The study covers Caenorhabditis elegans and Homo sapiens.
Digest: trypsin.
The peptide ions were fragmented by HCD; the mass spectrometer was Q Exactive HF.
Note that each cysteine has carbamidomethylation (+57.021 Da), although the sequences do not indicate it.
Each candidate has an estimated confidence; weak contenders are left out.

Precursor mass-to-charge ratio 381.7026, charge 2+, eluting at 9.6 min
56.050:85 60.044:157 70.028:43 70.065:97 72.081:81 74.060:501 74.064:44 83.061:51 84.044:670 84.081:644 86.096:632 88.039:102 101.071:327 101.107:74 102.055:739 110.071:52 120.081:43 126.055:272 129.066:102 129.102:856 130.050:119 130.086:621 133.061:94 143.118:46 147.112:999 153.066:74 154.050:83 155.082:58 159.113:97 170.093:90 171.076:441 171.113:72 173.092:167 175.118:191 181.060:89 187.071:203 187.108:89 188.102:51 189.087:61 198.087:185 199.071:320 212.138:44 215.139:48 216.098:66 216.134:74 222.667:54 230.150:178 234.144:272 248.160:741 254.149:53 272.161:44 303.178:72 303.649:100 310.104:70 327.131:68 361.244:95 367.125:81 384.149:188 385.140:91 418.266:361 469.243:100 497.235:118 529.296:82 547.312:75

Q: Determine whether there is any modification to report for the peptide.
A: None.

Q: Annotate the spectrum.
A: 60.044 (S immonium), 74.060 (T immonium), 84.044 (E-H2O immonium), 84.081 (K-NH3 immonium), 86.096 (L/I immonium), 101.071 (a1), 101.107 (K immonium), 102.055 (E immonium), 129.102 (y1-H2O), 130.086 (y1-NH3), 143.118 (internal GL-CO), 147.112 (y1), 171.113 (internal GL), 187.071 (internal EG), 188.102 (a2), 198.087 (b2-H2O), 199.071 (b2-NH3), 215.139 (internal LT), 216.098 (b2), 230.150 (y2-H2O), 248.160 (y2), 254.149 (internal GLT-H2O), 272.161 (internal GLT), 327.131 (b3-H2O), 361.244 (y3), 384.149 (b4-H2O), 385.140 (b4-NH3), 418.266 (y4), 497.235 (b5-H2O), 529.296 (y5-H2O), 547.312 (y5)

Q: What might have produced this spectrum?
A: QSEGLTK
P(correct): 0.99